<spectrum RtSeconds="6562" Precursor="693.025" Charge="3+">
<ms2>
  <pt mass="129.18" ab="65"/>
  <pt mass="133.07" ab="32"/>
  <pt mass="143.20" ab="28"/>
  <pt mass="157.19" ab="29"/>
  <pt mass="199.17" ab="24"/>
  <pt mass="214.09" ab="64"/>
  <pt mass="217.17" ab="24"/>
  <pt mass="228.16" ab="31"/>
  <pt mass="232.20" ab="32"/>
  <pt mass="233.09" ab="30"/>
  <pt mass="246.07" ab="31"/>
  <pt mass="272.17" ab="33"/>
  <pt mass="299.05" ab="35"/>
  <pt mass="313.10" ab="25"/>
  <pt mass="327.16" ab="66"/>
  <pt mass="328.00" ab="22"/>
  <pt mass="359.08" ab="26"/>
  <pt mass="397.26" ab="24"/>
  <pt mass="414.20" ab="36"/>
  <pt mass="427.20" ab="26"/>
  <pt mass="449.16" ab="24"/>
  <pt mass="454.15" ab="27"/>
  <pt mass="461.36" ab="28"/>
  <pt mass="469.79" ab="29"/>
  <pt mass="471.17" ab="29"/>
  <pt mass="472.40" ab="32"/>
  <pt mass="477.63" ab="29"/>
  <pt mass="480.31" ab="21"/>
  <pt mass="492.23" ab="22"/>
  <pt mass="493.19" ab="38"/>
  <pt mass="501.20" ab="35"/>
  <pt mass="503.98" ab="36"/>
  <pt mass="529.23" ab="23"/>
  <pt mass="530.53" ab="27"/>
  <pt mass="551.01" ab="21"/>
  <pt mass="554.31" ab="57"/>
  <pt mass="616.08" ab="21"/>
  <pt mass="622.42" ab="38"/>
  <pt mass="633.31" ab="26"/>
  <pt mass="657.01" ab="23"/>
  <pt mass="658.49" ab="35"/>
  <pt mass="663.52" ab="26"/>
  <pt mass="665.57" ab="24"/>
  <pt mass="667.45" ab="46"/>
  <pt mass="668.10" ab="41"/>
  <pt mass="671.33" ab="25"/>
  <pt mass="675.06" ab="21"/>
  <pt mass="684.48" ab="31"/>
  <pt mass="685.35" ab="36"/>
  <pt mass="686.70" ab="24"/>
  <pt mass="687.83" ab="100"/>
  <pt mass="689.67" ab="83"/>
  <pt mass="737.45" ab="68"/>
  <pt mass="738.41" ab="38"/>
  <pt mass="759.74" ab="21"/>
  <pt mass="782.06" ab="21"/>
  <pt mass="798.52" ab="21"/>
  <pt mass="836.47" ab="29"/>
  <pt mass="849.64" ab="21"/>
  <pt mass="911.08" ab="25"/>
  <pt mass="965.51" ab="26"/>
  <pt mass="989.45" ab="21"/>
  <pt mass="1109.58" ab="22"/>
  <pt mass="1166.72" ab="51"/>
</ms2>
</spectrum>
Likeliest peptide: (carb)-LGLSSALIIGGSEVDENFGR (probable)
Calculated mass: 2076.0487 Da
Explained intensity: 34%
Cleavages seen: 13 of 19
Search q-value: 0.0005
Species: Methylorubrum extorquens
Observed mass: 2076.053 Da
Stretches of unproven order: L1-G2, A6-L7, I9-G10, G11-S12, N17-F18, G19-R20
Assignments: 737.45 -> y6; 327.16 -> b3; 129.18 -> a1; 214.09 -> b2; 554.31 -> b6-H2O; 622.42 -> y5; 493.19 -> y4; 738.41 -> y6 M+1; 685.35 -> b7; 414.20 -> b4; 501.20 -> b5; 232.20 -> y2; 836.47 -> y7; 157.19 -> b1 or y1-H2O; 965.51 -> y8; 671.33 -> b14++; 1109.58 -> y10; 798.52 -> b8

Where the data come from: Sample organism: Methylorubrum extorquens PA1. Conditions of this sample: strain: PA1; material: bacterial cells. Enzyme: trypsin. The instrument was Orbitrap Fusion, and the fragmentation method was HCD. Expect fragment mass errors of up to 0.5 m/z.